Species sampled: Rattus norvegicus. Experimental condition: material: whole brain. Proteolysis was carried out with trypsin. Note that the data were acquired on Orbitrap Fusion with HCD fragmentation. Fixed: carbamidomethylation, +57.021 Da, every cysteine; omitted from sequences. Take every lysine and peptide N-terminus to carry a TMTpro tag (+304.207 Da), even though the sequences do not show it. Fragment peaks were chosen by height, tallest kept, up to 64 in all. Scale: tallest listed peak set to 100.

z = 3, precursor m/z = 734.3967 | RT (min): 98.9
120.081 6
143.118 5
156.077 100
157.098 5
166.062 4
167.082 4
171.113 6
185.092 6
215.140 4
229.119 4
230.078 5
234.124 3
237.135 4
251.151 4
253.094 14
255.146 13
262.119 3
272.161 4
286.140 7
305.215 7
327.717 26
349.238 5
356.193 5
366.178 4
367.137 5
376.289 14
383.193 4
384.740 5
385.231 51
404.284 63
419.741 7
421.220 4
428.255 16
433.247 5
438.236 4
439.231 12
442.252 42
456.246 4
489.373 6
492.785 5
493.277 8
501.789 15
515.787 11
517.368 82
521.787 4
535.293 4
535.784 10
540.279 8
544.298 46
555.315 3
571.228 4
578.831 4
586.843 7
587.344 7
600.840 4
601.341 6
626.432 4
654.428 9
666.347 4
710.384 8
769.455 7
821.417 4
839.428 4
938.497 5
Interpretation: VIHNSM[Oxidation]CIAEIDLIPR
Est. probability: 80%
Interpreted peaks:
* 255.146 = y2-NH3
* 305.215 = cleaved tag
* 327.717 = b3²⁺
* 376.289 = a1
* 384.740 = b4²⁺
* 404.284 = b1
* 419.741 = b5-NH3²⁺
* 428.255 = b5²⁺
* 489.373 = a2
* 517.368 = b2
* 626.432 = a3
* 654.428 = b3